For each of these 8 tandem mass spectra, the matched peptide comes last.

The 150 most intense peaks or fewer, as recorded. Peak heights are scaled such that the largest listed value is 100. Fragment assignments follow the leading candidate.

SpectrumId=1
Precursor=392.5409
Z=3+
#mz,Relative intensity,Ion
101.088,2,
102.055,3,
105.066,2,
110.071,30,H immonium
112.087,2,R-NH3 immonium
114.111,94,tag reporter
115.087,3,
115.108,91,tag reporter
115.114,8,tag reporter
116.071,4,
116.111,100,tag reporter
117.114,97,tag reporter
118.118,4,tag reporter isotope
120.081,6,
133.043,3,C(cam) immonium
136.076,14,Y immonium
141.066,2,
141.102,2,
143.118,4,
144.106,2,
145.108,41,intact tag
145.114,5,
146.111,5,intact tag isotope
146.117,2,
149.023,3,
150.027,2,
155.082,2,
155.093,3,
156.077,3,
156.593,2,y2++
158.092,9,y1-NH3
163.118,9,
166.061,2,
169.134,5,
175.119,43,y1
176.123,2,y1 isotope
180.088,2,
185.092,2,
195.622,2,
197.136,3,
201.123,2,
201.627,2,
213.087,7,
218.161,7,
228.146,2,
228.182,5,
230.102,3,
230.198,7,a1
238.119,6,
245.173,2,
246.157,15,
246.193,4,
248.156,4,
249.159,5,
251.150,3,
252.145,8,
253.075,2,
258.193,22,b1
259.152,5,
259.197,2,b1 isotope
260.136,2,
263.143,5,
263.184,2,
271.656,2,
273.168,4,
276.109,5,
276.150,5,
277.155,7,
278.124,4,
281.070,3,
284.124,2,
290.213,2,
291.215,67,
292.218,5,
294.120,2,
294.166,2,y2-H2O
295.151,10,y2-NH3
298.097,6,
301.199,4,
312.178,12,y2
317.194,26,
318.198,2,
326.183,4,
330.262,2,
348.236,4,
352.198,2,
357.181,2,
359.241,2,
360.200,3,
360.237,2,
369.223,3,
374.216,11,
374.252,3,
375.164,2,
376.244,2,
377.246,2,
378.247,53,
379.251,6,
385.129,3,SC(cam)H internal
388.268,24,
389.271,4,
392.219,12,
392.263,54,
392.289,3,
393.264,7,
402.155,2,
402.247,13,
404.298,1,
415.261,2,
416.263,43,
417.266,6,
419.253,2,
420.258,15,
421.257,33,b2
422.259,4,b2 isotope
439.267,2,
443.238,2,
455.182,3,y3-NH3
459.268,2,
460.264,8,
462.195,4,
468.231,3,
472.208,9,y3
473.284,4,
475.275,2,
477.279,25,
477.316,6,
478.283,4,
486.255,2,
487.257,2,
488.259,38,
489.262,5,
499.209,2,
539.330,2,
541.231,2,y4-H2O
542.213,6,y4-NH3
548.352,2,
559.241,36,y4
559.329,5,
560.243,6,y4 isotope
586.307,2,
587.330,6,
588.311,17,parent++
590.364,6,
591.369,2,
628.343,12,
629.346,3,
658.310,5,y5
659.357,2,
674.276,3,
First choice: (itraq4)-LYPVSC(cam)HR - firm
Observed mass: 1174.601 Da

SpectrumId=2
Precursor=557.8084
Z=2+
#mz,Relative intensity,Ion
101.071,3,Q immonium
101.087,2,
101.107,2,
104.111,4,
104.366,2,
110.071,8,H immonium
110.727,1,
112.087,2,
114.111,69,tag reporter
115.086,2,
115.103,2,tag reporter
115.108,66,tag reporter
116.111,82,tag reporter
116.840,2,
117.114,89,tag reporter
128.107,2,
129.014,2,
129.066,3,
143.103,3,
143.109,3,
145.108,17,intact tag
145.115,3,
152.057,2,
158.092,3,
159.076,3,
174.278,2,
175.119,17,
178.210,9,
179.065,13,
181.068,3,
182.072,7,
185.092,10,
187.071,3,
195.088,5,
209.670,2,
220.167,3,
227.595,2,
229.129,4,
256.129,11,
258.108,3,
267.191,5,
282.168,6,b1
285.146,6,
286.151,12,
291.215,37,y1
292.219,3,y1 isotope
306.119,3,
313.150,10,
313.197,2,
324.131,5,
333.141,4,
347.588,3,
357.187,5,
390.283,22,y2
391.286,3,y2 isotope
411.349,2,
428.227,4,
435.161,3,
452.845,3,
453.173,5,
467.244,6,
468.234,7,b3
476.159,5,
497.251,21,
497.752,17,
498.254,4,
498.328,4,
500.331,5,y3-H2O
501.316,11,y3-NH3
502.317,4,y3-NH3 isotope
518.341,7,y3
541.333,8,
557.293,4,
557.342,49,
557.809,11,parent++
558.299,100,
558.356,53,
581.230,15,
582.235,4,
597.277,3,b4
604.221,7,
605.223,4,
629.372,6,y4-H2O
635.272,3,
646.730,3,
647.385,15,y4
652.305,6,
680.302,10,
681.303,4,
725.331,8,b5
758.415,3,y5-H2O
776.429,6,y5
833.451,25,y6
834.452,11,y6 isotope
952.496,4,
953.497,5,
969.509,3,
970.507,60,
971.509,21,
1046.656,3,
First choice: (itraq4)-HGEEQVK(itraq4) - firm
Observed mass: 1113.602 Da

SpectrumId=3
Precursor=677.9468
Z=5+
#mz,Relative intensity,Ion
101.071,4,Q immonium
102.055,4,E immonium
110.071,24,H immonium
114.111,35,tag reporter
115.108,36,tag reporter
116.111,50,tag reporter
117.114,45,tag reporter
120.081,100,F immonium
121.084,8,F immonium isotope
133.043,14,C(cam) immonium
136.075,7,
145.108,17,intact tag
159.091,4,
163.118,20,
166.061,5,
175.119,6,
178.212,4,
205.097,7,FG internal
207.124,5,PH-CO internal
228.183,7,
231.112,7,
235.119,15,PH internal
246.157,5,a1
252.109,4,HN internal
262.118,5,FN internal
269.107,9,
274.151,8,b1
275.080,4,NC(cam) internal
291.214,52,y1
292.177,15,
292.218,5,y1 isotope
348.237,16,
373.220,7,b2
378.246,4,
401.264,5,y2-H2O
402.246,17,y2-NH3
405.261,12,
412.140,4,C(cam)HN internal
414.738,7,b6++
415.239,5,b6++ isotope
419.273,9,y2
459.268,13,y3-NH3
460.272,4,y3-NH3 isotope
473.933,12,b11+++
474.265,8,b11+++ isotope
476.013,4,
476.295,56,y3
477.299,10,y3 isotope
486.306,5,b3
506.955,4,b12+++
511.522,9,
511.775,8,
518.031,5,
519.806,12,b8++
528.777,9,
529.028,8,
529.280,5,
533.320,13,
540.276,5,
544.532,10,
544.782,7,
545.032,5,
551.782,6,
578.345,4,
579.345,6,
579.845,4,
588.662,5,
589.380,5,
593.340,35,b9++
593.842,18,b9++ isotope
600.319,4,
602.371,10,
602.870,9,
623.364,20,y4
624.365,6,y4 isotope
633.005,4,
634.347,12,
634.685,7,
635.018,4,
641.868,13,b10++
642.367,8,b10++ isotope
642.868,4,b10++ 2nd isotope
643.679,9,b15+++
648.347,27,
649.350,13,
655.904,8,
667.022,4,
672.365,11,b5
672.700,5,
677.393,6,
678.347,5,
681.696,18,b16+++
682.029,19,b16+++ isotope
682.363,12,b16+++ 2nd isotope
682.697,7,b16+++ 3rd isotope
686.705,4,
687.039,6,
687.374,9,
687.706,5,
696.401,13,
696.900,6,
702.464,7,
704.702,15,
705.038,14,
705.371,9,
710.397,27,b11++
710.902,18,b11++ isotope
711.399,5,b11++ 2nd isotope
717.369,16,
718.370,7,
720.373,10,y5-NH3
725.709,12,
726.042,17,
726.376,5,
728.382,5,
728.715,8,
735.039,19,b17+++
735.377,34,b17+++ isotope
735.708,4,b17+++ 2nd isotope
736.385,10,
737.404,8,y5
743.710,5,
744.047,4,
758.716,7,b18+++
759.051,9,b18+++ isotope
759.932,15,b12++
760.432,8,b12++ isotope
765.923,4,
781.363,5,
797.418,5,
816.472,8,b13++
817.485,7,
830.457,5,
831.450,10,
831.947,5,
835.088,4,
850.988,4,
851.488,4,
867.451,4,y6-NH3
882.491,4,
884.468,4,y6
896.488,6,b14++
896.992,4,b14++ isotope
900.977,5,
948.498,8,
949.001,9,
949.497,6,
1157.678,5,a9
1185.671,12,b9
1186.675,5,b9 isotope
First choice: (itraq4)-EVLADRPLFPHVLC(cam)HNC(cam)AVEFNFGQK(itraq4) - firm
Observed mass: 3384.698 Da

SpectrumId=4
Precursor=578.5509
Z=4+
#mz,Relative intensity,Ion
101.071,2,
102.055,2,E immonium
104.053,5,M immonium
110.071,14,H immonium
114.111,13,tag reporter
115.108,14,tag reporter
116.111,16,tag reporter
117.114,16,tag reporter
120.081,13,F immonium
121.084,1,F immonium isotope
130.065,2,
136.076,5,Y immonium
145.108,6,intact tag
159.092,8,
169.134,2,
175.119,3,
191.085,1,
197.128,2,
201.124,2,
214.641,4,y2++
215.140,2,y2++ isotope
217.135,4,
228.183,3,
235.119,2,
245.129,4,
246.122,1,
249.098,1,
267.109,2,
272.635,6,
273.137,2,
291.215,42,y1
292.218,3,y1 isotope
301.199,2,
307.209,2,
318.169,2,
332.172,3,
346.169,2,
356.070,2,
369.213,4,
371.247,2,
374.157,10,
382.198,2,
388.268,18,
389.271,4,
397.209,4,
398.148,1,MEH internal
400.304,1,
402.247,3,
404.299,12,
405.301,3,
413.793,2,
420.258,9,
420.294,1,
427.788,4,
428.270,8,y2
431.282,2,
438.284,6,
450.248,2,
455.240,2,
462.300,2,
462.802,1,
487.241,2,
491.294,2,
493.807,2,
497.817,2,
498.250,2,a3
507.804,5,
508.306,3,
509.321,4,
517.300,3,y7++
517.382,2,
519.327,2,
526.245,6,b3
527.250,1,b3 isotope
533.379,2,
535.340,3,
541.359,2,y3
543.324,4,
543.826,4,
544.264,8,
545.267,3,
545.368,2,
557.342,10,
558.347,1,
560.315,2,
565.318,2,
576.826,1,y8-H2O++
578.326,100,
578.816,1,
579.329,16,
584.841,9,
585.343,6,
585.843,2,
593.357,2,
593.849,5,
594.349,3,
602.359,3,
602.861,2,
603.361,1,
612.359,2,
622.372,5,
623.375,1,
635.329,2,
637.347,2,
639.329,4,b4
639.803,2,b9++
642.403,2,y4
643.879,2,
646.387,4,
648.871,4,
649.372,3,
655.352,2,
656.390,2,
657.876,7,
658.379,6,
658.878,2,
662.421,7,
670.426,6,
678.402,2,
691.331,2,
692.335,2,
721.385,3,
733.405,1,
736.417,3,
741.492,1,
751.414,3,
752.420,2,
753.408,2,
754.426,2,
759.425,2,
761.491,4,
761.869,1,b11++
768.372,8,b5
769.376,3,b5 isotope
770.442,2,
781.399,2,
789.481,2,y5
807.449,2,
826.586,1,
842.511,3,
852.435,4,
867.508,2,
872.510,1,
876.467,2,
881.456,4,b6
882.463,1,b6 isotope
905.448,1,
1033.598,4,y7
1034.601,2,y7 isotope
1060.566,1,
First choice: (itraq4)-MSYLELMEHPFFTLHK(itraq4) - firm
Observed mass: 2310.174 Da

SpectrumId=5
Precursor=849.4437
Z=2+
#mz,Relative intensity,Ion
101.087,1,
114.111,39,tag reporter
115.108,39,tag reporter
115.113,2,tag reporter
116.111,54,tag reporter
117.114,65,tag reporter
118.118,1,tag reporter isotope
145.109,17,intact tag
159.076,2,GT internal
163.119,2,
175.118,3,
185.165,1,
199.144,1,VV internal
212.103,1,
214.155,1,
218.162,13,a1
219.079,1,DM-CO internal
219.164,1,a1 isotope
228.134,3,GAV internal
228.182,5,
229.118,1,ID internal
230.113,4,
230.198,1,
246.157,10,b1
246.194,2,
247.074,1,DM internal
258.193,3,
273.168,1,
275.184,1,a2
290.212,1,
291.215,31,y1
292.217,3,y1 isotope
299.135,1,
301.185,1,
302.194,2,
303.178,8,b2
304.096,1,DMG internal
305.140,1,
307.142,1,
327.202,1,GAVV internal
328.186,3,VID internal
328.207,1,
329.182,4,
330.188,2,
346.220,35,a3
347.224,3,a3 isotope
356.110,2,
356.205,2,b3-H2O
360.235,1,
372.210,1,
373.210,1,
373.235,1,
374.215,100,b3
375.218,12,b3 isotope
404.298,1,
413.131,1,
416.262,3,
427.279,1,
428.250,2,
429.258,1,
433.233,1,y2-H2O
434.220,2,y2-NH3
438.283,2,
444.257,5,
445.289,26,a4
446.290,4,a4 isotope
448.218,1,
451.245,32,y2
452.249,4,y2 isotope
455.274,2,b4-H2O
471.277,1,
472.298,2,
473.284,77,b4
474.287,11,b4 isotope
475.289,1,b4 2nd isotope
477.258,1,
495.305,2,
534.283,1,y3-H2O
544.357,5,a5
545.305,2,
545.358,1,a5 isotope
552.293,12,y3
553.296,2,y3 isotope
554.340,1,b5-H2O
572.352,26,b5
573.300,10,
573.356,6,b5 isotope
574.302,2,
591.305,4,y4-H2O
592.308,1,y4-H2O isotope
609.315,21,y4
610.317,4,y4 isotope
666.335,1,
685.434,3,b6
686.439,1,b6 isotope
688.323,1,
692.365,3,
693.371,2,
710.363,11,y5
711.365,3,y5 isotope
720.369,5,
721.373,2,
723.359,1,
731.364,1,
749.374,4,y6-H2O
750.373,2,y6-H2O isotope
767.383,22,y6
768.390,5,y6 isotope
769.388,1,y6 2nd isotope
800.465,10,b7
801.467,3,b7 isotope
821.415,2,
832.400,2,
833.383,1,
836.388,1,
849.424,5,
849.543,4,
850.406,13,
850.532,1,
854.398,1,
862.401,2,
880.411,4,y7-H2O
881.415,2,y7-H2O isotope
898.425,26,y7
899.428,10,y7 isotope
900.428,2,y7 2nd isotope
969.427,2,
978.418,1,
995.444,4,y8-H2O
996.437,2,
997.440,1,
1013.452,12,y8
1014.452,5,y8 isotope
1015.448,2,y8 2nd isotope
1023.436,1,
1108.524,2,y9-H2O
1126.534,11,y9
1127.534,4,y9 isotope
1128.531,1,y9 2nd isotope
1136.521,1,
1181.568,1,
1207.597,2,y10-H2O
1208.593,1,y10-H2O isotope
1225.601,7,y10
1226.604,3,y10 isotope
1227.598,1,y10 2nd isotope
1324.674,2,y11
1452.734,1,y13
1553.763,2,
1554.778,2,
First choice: (itraq4)-TGAVVIDMGTGTC(cam)K(itraq4) - firm
Observed mass: 1696.873 Da

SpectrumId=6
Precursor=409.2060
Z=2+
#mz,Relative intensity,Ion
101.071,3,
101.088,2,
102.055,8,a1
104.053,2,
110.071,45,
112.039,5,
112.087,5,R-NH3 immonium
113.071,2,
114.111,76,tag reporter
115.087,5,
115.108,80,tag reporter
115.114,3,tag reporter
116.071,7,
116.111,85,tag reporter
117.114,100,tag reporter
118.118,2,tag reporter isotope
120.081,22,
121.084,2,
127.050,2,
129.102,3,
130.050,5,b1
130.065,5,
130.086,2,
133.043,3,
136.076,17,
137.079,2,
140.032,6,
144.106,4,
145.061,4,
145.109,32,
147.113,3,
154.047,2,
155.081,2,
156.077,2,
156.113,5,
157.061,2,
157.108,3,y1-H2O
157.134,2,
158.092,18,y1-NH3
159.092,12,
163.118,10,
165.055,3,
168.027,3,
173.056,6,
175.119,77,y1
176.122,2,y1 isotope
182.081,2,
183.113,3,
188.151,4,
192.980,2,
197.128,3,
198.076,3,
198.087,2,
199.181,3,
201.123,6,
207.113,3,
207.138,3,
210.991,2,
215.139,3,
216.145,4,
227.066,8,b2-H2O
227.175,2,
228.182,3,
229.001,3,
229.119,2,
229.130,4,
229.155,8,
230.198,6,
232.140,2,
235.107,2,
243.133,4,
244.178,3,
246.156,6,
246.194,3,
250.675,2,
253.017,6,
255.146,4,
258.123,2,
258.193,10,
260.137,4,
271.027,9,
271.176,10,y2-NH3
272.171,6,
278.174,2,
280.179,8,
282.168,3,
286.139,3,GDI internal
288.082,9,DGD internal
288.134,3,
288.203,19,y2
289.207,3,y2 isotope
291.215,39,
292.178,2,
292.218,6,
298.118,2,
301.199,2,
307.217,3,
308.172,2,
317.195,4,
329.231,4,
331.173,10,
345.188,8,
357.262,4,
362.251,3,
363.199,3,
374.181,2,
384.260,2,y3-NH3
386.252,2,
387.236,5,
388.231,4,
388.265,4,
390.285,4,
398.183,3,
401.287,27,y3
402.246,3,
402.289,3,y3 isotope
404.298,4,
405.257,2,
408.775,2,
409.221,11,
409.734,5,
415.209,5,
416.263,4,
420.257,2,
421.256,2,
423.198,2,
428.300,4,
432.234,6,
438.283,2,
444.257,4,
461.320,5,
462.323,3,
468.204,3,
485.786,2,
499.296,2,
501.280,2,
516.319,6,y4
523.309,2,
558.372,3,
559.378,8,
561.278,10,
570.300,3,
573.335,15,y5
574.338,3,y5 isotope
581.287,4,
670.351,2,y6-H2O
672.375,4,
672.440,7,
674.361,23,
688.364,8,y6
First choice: (ac)-SDGDILR - good / (ac)-SDGDIIR - speculative
Observed mass: 816.397 Da

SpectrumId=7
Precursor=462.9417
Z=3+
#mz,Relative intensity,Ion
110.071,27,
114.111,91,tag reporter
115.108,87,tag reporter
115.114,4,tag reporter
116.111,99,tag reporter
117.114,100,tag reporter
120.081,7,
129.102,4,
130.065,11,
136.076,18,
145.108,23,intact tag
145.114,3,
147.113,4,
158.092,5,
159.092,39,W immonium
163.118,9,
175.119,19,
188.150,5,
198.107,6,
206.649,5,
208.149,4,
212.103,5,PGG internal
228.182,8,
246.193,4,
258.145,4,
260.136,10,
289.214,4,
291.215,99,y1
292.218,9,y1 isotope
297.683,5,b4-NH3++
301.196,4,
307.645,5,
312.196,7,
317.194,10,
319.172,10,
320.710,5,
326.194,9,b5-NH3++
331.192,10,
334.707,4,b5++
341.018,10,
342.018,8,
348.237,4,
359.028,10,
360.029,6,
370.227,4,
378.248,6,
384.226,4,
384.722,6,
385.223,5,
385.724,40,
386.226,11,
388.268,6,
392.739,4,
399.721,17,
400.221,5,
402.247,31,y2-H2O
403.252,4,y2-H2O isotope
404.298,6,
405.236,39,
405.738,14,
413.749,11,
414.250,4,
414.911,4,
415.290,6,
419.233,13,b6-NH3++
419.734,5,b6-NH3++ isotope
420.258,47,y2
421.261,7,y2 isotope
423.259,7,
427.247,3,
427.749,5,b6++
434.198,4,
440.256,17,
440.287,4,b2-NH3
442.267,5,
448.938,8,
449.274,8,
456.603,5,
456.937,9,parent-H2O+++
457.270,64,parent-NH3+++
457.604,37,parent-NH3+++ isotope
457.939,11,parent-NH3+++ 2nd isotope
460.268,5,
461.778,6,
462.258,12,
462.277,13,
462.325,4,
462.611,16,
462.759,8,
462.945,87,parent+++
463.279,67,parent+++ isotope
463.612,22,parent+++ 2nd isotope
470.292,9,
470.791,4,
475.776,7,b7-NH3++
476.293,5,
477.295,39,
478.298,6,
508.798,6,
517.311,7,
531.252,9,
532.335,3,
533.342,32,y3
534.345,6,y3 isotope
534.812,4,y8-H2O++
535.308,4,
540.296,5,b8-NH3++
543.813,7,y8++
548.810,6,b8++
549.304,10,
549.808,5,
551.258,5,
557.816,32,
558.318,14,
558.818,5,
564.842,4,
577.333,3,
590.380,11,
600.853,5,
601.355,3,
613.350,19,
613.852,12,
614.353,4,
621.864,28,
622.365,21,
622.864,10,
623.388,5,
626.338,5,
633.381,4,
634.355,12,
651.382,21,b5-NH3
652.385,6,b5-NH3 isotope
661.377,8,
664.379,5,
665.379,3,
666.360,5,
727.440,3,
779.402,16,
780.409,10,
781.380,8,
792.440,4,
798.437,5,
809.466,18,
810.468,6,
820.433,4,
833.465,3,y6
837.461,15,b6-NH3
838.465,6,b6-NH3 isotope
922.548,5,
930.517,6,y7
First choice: (itraq4)-RRPGGWLEK(itraq4) - good
Observed mass: 1385.803 Da

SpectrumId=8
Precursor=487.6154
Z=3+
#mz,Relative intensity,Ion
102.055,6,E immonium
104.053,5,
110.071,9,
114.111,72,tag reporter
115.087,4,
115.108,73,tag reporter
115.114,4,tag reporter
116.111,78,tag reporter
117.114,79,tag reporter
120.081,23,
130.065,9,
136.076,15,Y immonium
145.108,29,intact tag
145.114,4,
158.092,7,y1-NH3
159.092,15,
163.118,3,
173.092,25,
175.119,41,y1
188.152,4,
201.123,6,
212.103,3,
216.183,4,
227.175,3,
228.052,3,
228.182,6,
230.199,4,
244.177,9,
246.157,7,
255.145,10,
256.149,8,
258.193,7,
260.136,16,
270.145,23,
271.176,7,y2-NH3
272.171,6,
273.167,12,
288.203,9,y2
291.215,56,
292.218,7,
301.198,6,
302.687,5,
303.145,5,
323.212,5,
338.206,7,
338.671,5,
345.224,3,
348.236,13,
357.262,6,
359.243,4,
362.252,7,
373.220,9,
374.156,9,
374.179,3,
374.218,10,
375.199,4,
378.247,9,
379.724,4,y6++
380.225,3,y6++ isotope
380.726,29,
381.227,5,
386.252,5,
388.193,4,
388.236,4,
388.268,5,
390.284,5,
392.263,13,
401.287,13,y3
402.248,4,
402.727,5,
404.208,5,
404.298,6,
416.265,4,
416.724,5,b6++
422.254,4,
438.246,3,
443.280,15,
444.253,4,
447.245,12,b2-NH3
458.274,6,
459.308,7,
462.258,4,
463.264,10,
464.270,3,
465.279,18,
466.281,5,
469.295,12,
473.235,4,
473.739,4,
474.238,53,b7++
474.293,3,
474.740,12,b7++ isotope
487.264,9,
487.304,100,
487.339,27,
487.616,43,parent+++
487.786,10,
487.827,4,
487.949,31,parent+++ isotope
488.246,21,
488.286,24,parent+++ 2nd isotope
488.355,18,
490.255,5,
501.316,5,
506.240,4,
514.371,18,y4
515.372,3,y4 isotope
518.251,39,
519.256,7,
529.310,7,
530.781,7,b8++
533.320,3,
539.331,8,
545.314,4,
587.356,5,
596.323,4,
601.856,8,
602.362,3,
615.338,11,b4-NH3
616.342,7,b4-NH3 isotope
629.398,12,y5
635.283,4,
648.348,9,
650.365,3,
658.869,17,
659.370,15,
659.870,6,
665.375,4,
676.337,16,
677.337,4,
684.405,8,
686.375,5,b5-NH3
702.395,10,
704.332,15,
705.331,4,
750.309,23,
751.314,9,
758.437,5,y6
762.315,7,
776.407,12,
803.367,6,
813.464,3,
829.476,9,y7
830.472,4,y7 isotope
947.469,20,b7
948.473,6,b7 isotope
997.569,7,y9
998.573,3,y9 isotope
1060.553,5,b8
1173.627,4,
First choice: (itraq4)-YRPAAEDILLR - firm
Observed mass: 1459.824 Da

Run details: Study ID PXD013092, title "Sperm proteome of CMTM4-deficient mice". Sample species: Mus musculus. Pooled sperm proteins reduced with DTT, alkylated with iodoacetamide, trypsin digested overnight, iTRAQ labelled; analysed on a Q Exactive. Recorded for this sample: material: sperm; itraq mix: Cmtm4 knockout and wild type. The protease used was trypsin. Data were collected on Q Exactive.